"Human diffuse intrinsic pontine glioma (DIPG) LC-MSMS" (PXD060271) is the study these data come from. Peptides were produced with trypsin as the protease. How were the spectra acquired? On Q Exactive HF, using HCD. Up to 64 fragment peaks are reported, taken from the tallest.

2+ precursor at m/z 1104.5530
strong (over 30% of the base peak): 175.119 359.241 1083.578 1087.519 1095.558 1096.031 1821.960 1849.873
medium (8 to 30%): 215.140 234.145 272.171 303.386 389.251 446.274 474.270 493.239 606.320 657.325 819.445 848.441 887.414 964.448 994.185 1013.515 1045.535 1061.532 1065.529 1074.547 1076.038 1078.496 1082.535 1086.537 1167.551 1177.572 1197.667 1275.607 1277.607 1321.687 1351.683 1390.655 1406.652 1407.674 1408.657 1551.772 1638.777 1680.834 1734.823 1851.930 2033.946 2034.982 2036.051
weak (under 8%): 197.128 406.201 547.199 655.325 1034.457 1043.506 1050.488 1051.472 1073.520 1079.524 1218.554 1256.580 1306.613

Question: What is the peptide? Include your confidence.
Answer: RLEEETEYLNSQLEDAIR 99%

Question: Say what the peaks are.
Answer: 175.119: y1 | 359.241: y3 | 474.270: y4 | 1045.535: y9 | 1321.687: y11 | 1551.772: y13 | 1680.834: y14 | 657.325: b5 | 887.414: b7 | 1050.488: b8 | 1277.607: b10 | 1734.823: b14 | 1849.873: b15 | 2033.946: b17 | 2034.982: y17-NH3 | 1095.558: prec-H2O^2 | 1096.031: prec-NH3^2 | 406.201: internal EYL

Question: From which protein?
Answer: Protein bicaudal D homolog 2 (BICD2, Q8TD16), residues 214 to 231.